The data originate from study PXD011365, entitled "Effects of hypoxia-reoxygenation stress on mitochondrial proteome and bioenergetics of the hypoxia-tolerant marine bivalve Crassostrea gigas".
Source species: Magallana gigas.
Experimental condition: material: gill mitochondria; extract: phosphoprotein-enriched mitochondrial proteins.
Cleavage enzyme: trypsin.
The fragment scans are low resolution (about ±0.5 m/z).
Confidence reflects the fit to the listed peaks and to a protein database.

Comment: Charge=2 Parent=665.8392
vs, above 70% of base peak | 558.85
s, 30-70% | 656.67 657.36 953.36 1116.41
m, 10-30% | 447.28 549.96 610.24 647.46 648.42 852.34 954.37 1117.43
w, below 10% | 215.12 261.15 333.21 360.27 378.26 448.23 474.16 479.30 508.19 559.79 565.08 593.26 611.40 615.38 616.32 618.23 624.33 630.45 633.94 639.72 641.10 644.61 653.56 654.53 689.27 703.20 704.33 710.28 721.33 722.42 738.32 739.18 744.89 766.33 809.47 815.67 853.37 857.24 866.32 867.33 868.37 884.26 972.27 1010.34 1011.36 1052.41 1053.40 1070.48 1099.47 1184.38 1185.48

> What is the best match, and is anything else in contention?
#1 TLYTNQYSVNK, probability 0.90

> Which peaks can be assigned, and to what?
215.12: b2, 261.15: y2, 378.26: b3, 447.28: y4, 448.23: y4 iso1, 479.30: b4, 549.96: y9-18^2+, 558.85: y9^2+, 610.24: y5, 611.40: y5 iso1, 656.67: prec-18^2+, 703.20: b6-18, 704.33: b6-17, 738.32: y6, 739.18: y6 iso1, 852.34: y7, 853.37: y7 iso1, 866.32: b7-18, 867.33: b7-17, 868.37: b7-17 iso1, 884.26: b7, 953.36: y8, 1052.41: b9-18, 1070.48: b9, 1099.47: y9-17, 1116.41: y9, 1117.43: y9 iso1, 1184.38: b10, 1185.48: b10 iso1

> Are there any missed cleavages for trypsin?
None.

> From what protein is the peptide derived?
Endoplasmic reticulum-Golgi intermediate compartment protein 3 (CGI_10014031, K1Q457), residues 308 to 318; it is shared, with other genes numbering 1.

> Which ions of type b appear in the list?
b2, b3, b4, b7, b9 and b10.